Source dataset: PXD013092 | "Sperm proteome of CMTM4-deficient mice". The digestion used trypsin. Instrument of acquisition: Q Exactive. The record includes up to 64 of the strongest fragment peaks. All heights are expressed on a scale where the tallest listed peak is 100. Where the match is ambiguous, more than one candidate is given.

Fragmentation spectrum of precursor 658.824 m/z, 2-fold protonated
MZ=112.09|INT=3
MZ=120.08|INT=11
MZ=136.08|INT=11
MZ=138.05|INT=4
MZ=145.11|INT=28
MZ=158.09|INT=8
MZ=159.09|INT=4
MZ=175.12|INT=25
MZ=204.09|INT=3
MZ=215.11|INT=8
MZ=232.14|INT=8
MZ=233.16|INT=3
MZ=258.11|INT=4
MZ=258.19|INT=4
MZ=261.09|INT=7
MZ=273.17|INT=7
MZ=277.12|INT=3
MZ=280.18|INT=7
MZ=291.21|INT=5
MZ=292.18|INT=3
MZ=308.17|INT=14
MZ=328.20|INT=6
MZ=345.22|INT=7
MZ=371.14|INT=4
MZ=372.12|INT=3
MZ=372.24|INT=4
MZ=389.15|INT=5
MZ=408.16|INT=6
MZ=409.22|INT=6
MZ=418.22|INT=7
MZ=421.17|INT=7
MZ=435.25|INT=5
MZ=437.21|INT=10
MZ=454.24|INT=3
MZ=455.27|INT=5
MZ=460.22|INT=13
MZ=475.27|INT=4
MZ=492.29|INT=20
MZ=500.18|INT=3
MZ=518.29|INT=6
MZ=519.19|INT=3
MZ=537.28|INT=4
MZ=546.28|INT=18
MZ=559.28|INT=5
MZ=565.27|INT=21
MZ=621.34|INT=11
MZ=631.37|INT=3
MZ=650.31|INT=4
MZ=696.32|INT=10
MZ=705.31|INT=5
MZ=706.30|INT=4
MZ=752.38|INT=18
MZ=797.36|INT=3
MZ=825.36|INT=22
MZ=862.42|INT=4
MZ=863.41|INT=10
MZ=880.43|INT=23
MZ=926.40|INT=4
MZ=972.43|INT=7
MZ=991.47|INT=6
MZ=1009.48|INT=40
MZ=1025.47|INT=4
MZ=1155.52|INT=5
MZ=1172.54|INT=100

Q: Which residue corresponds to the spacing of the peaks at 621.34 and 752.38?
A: The two peaks differ by 131.04; this matches methionine (M), residue mass 131.04.

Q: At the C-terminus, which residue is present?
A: Arginine, i.e. R.

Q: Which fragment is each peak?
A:
175.12,y1
232.14,y2
345.22,y3
492.29,y4
621.34,y5
752.38,y6
880.43,y7
1009.48,y8
308.17,b1
437.21,b2
565.27,b3
696.32,b4
825.36,b5
972.43,b6
158.09,y1-NH3
215.11,y2-NH3
328.20,y3-NH3
475.27,y4-NH3
862.42,y7-H2O
863.41,y7-NH3
991.47,y8-H2O
280.18,a1
409.22,a2
537.28,a3
797.36,a5
650.31,precursor-NH3++
258.11,internal EQ
261.09,internal ME
277.12,internal EF
371.14,internal EQM-H2O
389.15,internal EQM
408.16,internal MEF
112.09,Imm-R-NH3
120.08,Imm-F
136.08,Imm-Y
145.11,cleaved tag

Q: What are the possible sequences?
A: (itraq4)-YEQMEFLGR (prob. 99%)

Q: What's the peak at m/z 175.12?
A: The ion at m/z 175.12 is y1, corresponding to the last residue (R), charge 1+.

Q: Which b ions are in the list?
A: b1, b2, b3, b4, b5 and b6.

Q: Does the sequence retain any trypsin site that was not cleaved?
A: None.